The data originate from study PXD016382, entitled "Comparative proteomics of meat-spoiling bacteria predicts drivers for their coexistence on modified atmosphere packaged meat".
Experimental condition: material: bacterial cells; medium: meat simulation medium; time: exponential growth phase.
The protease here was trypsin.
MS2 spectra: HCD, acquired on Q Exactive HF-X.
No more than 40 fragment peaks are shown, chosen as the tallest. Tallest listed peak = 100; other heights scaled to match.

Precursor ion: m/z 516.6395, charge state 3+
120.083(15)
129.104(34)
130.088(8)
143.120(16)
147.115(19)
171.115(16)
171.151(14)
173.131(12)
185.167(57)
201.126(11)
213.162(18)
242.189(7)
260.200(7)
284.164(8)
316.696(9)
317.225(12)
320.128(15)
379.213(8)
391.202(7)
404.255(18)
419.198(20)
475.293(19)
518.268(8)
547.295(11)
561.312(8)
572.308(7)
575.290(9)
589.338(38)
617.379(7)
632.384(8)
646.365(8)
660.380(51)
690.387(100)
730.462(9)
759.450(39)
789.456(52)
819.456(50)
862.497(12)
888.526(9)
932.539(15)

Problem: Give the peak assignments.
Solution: y7 690.387, y8 789.456, b6 660.380, b7 759.450, y6 589.338, y1-H2O 129.104, internal DFGV 419.198, y5 475.293, y1 147.115, y4 404.255, internal GL-CO 143.120, internal GL 171.115, Imm-F 120.083, internal DFG 320.128, internal VT-CO 173.131, y3 317.225, internal VT 201.126, y9 888.526, b5 561.312, a6 632.384, y1-NH3 130.088, b2 242.189, y2 260.200, internal KDF 391.202, y6-NH3 572.308

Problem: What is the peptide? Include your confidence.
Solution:
* LKDFGVVVTNASGLK	near certain, 99%

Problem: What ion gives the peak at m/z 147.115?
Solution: m/z: 147.115 | Ion: y1 | Description: the last residue (K), charge 1+

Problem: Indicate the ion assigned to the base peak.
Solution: The m/z 690.387 peak is y7, meaning the last 7 residues (TNASGLK), charge 1+.